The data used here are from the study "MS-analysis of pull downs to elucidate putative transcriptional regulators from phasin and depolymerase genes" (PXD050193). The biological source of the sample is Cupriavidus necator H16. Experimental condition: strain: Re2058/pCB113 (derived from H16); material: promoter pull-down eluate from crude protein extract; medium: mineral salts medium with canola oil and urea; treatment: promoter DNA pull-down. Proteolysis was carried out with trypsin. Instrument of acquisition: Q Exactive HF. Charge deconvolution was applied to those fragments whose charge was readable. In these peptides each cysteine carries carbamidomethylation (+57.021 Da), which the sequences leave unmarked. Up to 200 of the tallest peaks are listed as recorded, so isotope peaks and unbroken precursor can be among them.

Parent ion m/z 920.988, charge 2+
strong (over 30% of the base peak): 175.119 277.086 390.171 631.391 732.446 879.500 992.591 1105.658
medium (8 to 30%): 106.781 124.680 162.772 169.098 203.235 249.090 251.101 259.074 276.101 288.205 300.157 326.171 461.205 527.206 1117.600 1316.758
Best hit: M(+15.99)ELAM(+15.99)QLIFTPFVLR [confident, 99%]
Modifications: oxidation on M1 and oxidation on M5; Elemental formula: C85H137N19O22S2; Share of listed intensity explained: 76%; Bonds covered: 10 of 14; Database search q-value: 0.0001; Protein's organism: Cupriavidus necator; Precursor neutral mass: 1839.961 Da; Residues whose order the peaks leave open: M1-E2, M5-Q6, P11-V13
Annotated peaks:
175.119,y1+
249.090,a2+
259.074,b2-H2O+
276.101,M(+15.99)Q internal
277.086,b2+
288.205,y2+
326.171,b3-CH4SO+
390.171,b3+
461.205,b4+
631.391,y5+
732.446,y6+
879.500,y7+
992.591,y8+
1105.658,y9+